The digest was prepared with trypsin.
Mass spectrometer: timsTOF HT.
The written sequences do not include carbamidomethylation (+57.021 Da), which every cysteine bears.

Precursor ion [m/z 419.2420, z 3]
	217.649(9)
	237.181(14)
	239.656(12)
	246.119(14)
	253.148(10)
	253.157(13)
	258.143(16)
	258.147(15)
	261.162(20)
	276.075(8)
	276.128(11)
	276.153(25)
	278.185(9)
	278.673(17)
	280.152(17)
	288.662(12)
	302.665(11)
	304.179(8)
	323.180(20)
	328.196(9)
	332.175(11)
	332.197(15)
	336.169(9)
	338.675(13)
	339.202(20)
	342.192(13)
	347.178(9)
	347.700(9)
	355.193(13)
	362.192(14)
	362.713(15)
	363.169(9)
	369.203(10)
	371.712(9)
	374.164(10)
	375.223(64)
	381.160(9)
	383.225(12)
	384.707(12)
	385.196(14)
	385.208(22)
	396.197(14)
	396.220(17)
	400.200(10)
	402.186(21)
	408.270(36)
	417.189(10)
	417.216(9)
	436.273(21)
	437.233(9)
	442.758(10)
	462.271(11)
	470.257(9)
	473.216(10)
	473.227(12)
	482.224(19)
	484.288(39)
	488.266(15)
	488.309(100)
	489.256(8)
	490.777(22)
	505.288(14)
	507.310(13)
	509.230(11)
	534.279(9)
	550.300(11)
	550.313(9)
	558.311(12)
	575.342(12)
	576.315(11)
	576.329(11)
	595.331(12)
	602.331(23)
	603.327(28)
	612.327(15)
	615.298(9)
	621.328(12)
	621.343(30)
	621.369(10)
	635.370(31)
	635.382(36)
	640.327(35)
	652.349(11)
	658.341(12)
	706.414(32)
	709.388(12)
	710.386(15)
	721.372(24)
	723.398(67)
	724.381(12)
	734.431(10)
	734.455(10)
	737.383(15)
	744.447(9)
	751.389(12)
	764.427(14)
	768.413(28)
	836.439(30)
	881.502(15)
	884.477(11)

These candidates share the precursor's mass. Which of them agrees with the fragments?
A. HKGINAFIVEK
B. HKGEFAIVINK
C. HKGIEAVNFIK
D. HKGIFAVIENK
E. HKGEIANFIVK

A, that is, HKGINAFIVEK. b and y ions that find a matching peak: 12 for A, 1 for B, 3 for C, 2 for D and 1 for E.

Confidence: almost certain
Peak annotations: 258.143: y2-H2O | 276.153: y2 | 302.665: b6-NH3(2+) | 323.180: b3 | 332.197: internal AFI | 375.223: y3 | 384.707: b7(2+) | 408.270: a4 | 436.273: b4 | 488.309: y4 | 550.313: b5 | 603.327: b6-H2O | 621.343: b6 | 635.382: y5 | 706.414: y6 | 751.389: b7-NH3 | 768.413: b7 | 881.502: b8